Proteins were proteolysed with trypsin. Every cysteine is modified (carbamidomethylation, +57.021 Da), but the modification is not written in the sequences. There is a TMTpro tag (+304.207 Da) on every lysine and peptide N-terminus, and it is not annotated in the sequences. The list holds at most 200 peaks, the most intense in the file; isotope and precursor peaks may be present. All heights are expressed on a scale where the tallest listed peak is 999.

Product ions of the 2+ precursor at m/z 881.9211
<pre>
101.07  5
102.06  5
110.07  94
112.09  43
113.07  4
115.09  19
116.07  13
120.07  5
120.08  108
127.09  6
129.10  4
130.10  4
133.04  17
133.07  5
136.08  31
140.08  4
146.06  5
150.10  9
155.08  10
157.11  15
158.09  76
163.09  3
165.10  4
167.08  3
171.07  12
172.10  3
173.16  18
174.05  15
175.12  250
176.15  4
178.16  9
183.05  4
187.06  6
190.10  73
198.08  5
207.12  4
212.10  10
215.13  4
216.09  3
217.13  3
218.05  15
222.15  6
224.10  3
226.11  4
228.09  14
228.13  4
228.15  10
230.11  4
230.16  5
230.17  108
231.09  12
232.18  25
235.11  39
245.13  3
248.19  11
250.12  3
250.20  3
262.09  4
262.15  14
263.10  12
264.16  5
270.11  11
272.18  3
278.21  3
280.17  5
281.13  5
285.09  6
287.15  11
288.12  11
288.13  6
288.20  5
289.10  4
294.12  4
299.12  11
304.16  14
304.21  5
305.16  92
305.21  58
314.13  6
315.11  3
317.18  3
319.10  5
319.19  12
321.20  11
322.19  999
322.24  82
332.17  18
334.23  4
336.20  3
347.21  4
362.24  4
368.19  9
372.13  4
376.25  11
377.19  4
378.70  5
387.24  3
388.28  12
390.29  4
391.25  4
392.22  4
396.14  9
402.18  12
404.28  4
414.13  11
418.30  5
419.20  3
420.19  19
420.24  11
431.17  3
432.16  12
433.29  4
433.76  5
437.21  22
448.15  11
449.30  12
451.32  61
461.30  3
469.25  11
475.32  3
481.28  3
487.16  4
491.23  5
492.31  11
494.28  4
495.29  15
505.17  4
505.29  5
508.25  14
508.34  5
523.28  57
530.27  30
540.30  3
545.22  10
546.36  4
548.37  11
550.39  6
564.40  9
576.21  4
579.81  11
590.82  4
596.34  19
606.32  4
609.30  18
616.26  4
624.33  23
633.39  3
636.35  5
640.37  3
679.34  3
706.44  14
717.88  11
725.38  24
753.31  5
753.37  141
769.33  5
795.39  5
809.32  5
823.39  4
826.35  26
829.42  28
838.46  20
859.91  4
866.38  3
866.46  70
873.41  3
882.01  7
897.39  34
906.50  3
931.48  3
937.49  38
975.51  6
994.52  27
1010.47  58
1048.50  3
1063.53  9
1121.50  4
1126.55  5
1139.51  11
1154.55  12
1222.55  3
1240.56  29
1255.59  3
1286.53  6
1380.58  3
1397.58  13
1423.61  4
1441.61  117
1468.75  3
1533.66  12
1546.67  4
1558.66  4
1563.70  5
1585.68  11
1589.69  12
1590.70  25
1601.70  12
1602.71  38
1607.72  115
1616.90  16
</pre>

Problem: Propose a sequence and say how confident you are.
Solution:
#1 W(diox)TELAGCTADFR: 0.90

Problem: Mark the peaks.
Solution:
y1	175.12
y2	322.19
y3	437.21
y4	508.25
y5	609.30
y6	769.33
y7	826.35
y8	897.39
y9	1010.47
y10	1139.51
y11	1240.56
b1	523.28
b2	624.33
b3	753.37
b4	866.46
b5	937.49
b6	994.52
b7	1154.55
b8	1255.59
y1-H2O	157.11
y1-NH3	158.09
y2-NH3	305.16
y3-H2O	419.20
y3-NH3	420.19
y4-NH3	491.23
y7-NH3	809.32
y10-H2O	1121.50
y11-H2O	1222.55
b2-H2O	606.32
a1	495.29
a2	596.34
a3	725.38
a4	838.46
a7	1126.55
p-NH3^2	873.41
internal-CT	262.09
internal-DF	263.10
internal-TAD	288.12
internal-AGC	289.10
internal-LAGC	402.18
internal-CTAD	448.15
immonium E	102.06
immonium R-NH3	112.09
immonium F	120.08
immonium C(cam)	133.04
cleaved tag	305.21

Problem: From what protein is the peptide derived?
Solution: Vesicular integral-membrane protein VIP36 (LMAN2, Q12907), residues 196 to 207.